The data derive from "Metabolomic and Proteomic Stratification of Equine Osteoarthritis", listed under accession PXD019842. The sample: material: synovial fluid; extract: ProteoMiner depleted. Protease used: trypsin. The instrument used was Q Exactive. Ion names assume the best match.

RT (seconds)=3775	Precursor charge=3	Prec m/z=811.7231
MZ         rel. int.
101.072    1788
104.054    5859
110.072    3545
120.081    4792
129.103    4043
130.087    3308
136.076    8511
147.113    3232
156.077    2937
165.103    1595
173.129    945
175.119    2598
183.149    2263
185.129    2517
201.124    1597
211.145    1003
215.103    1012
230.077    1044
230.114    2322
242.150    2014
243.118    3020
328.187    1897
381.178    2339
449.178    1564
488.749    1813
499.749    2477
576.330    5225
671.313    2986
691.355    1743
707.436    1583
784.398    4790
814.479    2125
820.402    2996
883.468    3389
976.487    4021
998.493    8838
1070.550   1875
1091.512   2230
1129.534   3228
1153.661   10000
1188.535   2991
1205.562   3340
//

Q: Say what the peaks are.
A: 101.07 (imm Q), 104.05 (imm M), 129.10 (y1-H2O), 130.09 (y1-NH3), 147.11 (y1), 185.13 (int(AL)), 215.10 (int(VD)), 230.08 (int(ND)), 328.19 (int(LVD)), 488.75 (y8++), 499.75 (b9++), 576.33 (y4), 671.31 (b6), 691.36 (y5), 784.40 (b7), 820.40 (y6), 883.47 (b8), 976.49 (y8), 998.49 (b9), 1091.51 (y9), 1129.53 (b10), 1188.54 (y10-NH3), 1205.56 (y10)

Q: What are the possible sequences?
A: DQREAALVDMVNDGVEDLRC(+57.02)K, probability 0.99